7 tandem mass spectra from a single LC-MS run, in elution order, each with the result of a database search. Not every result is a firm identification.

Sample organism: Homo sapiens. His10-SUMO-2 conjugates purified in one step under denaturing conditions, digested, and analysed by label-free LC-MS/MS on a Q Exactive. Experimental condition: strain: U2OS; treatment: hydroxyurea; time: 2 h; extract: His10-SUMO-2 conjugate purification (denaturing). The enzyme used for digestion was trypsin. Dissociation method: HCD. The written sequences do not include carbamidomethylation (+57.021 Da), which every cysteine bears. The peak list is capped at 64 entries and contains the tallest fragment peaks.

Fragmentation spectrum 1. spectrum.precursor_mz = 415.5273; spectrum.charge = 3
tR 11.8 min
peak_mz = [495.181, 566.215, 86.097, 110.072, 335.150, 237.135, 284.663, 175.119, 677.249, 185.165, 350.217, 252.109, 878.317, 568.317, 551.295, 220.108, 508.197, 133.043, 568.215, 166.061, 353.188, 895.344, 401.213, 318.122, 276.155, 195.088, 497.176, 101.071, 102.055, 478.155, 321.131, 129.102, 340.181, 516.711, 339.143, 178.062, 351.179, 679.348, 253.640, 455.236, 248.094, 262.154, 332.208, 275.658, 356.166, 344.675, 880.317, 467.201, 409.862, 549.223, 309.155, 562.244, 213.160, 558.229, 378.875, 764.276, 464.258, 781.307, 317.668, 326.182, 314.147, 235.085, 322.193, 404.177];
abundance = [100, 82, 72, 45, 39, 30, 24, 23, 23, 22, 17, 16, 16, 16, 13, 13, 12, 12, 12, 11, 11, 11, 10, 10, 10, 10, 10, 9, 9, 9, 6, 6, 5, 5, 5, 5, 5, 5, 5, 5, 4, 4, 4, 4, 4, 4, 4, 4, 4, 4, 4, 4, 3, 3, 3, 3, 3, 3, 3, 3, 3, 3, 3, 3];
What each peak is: 175.119 [y1 +R], 335.150 [y2 +C], 495.181 [y3 +C], 248.094 [y3²⁺], 566.215 [y4 +A], 781.307 [y6 +SQ], 895.344 [y7 +N], 516.711 [y8²⁺ +H], 213.160 [b2 +LV], 350.217 [b3 +H], 464.258 [b4 +N], 551.295 [b5 +S], 276.155 [b5²⁺], 679.348 [b6 +Q], 340.181 [b6²⁺], 318.122 [y2-NH3], 478.155 [y3-NH3], 677.249 [y5-NH3], 764.276 [y6-NH3], 878.317 [y7-NH3], 508.197 [y8-NH3²⁺], 332.208 [b3-H2O], 185.165 [a2], 237.135 [internal VH], 252.109 [internal HN], 321.131 [internal HNS-H2O], 339.143 [internal HNS], 351.179 [internal VHN], 467.201 [internal HNSQ], 86.097 [L/I immonium], 101.071 [Q immonium], 110.072 [H immonium], 133.043 [C(cam) immonium]
Putative peptide: LVHNSQACCR, 99%
Error: +4.1 ppm
Observed mass: 1243.560 Da
Order not fixed by the main ion series: L1-V2

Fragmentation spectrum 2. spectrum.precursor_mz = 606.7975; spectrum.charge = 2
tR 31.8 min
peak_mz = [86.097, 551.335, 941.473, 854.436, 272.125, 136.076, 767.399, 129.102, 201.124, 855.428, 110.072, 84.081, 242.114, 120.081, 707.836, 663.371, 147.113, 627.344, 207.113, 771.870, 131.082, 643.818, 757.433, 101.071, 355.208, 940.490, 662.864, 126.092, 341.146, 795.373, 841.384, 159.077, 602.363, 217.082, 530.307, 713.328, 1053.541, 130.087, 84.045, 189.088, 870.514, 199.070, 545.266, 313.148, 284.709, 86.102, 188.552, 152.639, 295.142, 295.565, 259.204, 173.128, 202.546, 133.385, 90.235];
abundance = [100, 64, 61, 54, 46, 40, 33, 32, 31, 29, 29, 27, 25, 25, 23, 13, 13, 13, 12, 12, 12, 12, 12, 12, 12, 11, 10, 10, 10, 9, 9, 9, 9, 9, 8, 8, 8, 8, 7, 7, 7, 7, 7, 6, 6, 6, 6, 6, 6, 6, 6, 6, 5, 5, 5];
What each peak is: 147.113 [y1 +K], 355.208 [y3 +HA], 551.335 [y5 +PV], 767.399 [y7 +SE], 854.436 [y8 +S], 941.473 [y9 +S], 272.125 [b2 +(carb)-DL], 129.102 [y1-H2O], 130.087 [y1-NH3], 201.124 [y2-NH3], 341.146 [b3-H2O], 189.088 [internal SE-CO], 199.070 [internal SE-H2O], 217.082 [internal SE], 84.045 [E-H2O immonium], 84.081 [K-NH3 immonium], 86.097 [L/I immonium], 110.072 [H immonium]
Putative peptide: (carb)-DLSSSEPVHAK, 99%
Error: +1.8 ppm
Observed mass: 1211.580 Da
Order not fixed by the main ion series: D1-L2, S5-E6, P7-V8, H9-A10

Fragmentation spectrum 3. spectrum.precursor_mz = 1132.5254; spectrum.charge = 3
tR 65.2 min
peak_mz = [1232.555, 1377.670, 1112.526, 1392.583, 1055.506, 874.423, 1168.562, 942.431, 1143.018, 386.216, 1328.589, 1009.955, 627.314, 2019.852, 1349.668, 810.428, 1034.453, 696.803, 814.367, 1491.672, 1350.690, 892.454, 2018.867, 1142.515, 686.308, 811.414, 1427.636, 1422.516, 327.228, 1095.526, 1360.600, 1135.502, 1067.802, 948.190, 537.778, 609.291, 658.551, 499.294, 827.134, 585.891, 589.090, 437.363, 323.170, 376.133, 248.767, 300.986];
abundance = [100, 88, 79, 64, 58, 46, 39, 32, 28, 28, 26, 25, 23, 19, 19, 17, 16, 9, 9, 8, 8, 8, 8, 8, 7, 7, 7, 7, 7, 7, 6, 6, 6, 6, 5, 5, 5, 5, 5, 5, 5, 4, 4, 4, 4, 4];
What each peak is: 386.216 [y3 +PNR], 499.294 [y4 +L], 874.423 [y7 +PMM(ox)], 1034.453 [y8 +C], 1135.502 [y9 +T], 1232.555 [y10 +P], 1392.583 [y11 +C], 696.803 [y11²⁺], 1491.672 [y12 +V], 2018.867 [y18], 1009.955 [y18²⁺], 1142.515 [y21²⁺ +PPA], 686.308 [b7], 814.367 [b8 +Q], 942.431 [b9 +Q], 1055.506 [b10 +L], 1112.526 [b11 +G], 1377.670 [b14 +PPA], 810.428 [y7-CH4SO], 1168.562 [y10-CH4SO], 1328.589 [y11-CH4SO], 1349.668 [a14], 323.170 [internal GPPA], 376.133 [internal PMM(ox)]
Putative peptide: AGMAAHFQQLGPPAPGATSNVCPTCPMM(ox)LPNR, 50%; or AGMAAHFQQLGPPAPGATSNVCPTCPM(ox)MLPNR, 40%
Observed mass: 3394.554 Da

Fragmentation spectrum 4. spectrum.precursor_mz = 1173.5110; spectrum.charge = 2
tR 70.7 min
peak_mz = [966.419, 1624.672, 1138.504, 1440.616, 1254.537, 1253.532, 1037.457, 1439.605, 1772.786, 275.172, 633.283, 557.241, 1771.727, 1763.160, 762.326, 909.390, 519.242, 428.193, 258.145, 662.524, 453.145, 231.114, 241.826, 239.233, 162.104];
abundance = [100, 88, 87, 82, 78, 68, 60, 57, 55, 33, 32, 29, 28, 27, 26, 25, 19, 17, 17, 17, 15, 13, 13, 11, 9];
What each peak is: 275.172 [y2 +QK], 519.242 [y4 +ED], 633.283 [y5 +N], 762.326 [y6 +E], 909.390 [y7 +F], 966.419 [y8 +G], 1037.457 [y9 +A], 1138.504 [y10 +T], 1253.532 [y11 +D], 1439.605 [y12 +W], 1624.672 [y14 +GQ], 258.145 [y2-NH3], 428.193 [b4-H2O], 557.241 [b5-NH3], 1254.537 [y11 13C], 1440.616 [y12 13C]
Putative peptide: WTGTQFGQWDTAGFENEDQK via the M+1 peak, 90%
Observed mass: 2345.007 Da (M+1 peak)
Order not fixed by the main ion series: W1-F6, G7-Q8, E17-D18, Q19-K20

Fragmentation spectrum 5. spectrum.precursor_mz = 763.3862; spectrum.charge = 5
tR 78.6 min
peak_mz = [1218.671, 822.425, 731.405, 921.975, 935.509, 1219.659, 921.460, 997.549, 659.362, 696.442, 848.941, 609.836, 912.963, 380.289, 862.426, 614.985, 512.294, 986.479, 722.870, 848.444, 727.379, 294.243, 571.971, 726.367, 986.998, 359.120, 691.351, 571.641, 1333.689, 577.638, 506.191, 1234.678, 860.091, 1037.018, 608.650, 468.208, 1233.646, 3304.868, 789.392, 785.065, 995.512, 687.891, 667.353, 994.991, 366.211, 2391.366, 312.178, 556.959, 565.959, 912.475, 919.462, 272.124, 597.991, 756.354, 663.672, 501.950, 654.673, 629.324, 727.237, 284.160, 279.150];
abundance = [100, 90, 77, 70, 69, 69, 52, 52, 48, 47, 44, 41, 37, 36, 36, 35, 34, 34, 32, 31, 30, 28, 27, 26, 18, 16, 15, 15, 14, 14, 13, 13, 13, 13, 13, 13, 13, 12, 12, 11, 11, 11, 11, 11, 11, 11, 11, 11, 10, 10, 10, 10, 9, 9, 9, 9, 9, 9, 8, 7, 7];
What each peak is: 312.178 [y2 +HR], 512.294 [y4 +SI], 659.362 [y5 +F], 822.425 [y6 +Y], 935.509 [y7 +L], 1218.671 [y10 +PSV], 609.836 [y10²⁺], 1333.689 [y11 +D], 667.353 [y11²⁺], 862.426 [y14²⁺ +FDQ], 912.963 [y15²⁺ +T], 986.479 [y16²⁺ +F], 696.442 [b6], 997.549 [b8 +WD], 571.971 [b15³⁺], 921.460 [b16²⁺ +Q], 663.672 [b17³⁺ +F], 722.870 [y12-NH3²⁺], 848.444 [b15-H2O²⁺], 848.941 [b15-NH3²⁺], 912.475 [b16-H2O²⁺], 1037.018 [b18-NH3²⁺], 284.160 [internal PSV], 359.120 [internal DQD], 506.191 [internal FDQD]
Putative peptide: RVLIVDWDVHHGQGTQFTFDQDPSVLYFSIHR, 90%
Error: +2.3 ppm
Observed mass: 3811.895 Da
Order not fixed by the main ion series: R1-D6, W7-D8, V9-T15, F19-Q21, P23-V25, S29-I30, H31-R32

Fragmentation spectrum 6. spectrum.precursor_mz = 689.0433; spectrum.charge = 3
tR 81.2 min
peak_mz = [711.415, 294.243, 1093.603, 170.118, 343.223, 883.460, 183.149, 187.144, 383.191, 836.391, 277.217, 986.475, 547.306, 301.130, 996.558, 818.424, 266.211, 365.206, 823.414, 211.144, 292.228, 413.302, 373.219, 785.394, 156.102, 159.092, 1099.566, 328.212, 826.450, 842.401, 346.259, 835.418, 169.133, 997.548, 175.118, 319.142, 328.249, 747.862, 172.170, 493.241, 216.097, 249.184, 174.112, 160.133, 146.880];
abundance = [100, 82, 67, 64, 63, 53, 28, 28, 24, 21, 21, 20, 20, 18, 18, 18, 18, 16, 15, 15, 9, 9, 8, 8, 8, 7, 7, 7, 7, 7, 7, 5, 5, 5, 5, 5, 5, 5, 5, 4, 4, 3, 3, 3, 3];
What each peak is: 175.118 [y1 +R], 373.219 [y3 +PT], 711.415 [y6 +PLQ], 826.450 [y7 +D], 883.460 [y8 +G], 996.558 [y9 +L], 1093.603 [y10 +P], 547.306 [y10²⁺], 216.097 [b2 +TN], 785.394 [b7-NH3], 842.401 [b8-NH3], 383.191 [internal PLGD]
Putative peptide: TNLM(ox)VNLGIPLGDPLQPTR, 90%
Error: +2.1 ppm
Observed mass: 2064.108 Da
Order not fixed by the main ion series: T1-N2, L3-I9, P14-Q16, P17-T18

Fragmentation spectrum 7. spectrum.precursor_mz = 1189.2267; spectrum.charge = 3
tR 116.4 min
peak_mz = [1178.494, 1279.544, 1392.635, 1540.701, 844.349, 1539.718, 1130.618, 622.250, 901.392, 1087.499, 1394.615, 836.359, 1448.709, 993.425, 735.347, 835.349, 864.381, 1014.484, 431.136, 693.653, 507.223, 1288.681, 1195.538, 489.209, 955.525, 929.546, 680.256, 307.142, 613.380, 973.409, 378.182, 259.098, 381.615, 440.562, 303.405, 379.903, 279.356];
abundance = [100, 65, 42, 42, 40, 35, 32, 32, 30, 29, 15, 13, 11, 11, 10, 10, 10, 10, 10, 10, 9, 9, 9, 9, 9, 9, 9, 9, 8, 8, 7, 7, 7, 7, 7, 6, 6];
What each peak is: 307.142 [y2 +CK], 378.182 [y3 +A], 507.223 [y4 +E], 622.250 [y5 +D], 735.347 [y6 +I], 864.381 [y7 +E], 993.425 [y8 +E], 1178.494 [y10 +GQ], 1279.544 [y11 +T], 1392.635 [y12 +L], 1539.718 [y13 +F], 844.349 [b14²⁺], 1087.499 [b18²⁺], 489.209 [y4-H2O], 835.349 [b14-H2O²⁺]
Putative peptide: TVIQIHM(ox)CEEEEGDLLLFLTGQEEIDEACK, 90%
Error: +7.6 ppm
Observed mass: 3564.658 Da
Order not fixed by the main ion series: T1-D14, G21-Q22, C29-K30